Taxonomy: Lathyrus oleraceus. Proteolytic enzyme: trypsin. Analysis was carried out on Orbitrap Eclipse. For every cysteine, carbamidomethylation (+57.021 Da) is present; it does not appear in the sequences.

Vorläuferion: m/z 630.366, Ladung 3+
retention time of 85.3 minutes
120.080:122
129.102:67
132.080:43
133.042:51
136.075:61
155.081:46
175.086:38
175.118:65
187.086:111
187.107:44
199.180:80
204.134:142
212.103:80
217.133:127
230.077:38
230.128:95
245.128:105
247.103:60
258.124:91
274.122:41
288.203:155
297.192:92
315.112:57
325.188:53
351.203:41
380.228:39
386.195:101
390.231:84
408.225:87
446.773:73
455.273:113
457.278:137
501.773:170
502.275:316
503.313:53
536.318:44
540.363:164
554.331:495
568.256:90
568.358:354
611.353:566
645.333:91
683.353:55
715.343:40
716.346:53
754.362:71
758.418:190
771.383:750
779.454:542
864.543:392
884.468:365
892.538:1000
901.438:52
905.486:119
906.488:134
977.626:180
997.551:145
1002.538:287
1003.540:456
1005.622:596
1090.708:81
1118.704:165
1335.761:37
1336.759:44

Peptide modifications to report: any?
Negative.

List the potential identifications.
RGLQIPGGILLCGPPGVGK
Estimated probability: 0.99
Next best: none in contention

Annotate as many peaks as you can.
y2 204.13
y5 457.28
y6 554.33
y7 611.35
y8 771.38
y8++ 386.20
y9 884.47
y10 997.55
b4 455.27
b5 568.36
b8 779.45
b8++ 390.23
b9 892.54
b9++ 446.77
b10 1005.62
b10++ 503.31
b11 1118.70
b13 1335.76
y1-H2O 129.10
y2-NH3 187.11
y8-NH3 754.36
a5 540.36
a9 864.54
a10 977.63
a11 1090.71
int(PG) 155.08
int(PGG) 212.10
int(LC) 274.12
int(CGP) 315.11
int(IPGG) 325.19
int(PPGV) 351.20
int(PPGVG) 408.23
Imm-C(cam) 133.04
b13 M+1 1336.76
Likely co-fragmented peptide: AWPFLQNDLR/2 at m/z 630.33, with y1 175.12, b2 258.12, y2 288.20, y5 645.33, y6 758.42, y7 905.49, y8 1002.54